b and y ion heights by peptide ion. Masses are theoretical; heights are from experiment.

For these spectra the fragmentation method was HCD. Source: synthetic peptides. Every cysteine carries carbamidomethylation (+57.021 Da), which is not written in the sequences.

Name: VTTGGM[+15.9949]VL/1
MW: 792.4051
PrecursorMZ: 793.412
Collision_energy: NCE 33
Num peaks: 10
201.123 23 b2
231.170 28 y2
378.206 42 y3
416.214 42 b5
435.227 18 y4
492.249 8 y5
563.249 100 b6
593.296 35 y6
662.318 21 b7
694.344 12 y7

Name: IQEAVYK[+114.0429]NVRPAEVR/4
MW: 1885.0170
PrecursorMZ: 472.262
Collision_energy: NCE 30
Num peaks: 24
175.119 6 y1
242.150 17 b2
274.187 30 y2
286.164 1 y5 2+
364.214 8 y6 2+
371.193 9 b3
394.895 2 y9 3+
413.748 11 y7 2+
442.230 12 b4
449.249 18 y10 3+
470.770 57 y8 2+
482.272 8 y11 3+
505.951 3 y12 3+
541.298 5 b5
548.965 3 y13 3+
571.320 15 y5
580.309 4 b9 2+
591.652 3 y14 3+
591.839 57 y9 2+
673.370 100 y10 2+
704.361 2 b6
722.905 28 y11 2+
758.423 26 y12 2+
822.944 6 y13 2+

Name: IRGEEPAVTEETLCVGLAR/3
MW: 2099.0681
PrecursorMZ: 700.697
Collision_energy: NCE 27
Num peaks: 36
175.119 10 y1
246.156 17 y2
338.184 7 y6 2+
341.680 9 b6 2+
359.240 18 y3
377.198 9 b7 2+
394.726 7 y7 2+
416.262 58 y4
426.732 19 b8 2+
445.250 3 y8 2+
456.257 3 b4
477.256 22 b9 2+
515.330 34 y5
541.777 8 b10 2+
585.299 20 b5
606.299 17 b11 2+
624.816 5 y11 2+
656.823 23 b12 2+
675.361 100 y6
682.352 6 b6
713.365 6 b13 2+
753.389 49 b7
788.445 45 y7
793.380 3 b14 2+
842.914 1 b15 2+
852.457 68 b8
871.425 3 b16 2+
889.492 43 y8
953.505 17 b9
1018.535 30 y9
1082.548 12 b10
1147.578 16 y10
1211.590 11 b11
1248.625 17 y11
1312.638 7 b12
1425.722 6 b13

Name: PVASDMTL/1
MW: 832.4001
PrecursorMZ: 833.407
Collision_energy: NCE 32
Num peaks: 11
132.102 2 y1
197.128 82 b2
233.150 18 y2
268.166 66 b3
355.198 27 b4
364.190 5 y3
470.225 100 b5
566.249 2 y5
601.265 22 b6
637.286 2 y6
702.313 12 b7

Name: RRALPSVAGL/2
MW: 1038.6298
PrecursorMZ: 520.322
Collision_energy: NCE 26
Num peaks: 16
132.102 21 y1
189.123 38 y2
260.160 25 y3
313.210 5 b2
341.211 12 b6 2+
359.229 4 y4
384.247 8 b3
390.746 43 b7 2+
426.264 100 b8 2+
446.261 14 y5
454.775 72 b9 2+
497.331 25 b4
543.314 26 y6
656.398 9 y7
780.484 13 b7
851.521 7 b8

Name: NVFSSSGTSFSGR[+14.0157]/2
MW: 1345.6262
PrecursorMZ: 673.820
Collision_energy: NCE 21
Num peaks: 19
214.119 71 b2
246.156 2 y2
333.188 10 y3
361.187 39 b3
448.219 15 b4
480.257 11 y4
535.251 5 b5
567.265 94 y11 2+
616.799 5 y12 2+
622.283 10 b6
668.336 12 y6
679.305 2 b7
725.358 34 y7
780.352 7 b8
812.390 31 y8
867.384 2 b9
899.422 33 y9
986.454 69 y10
1133.522 100 y11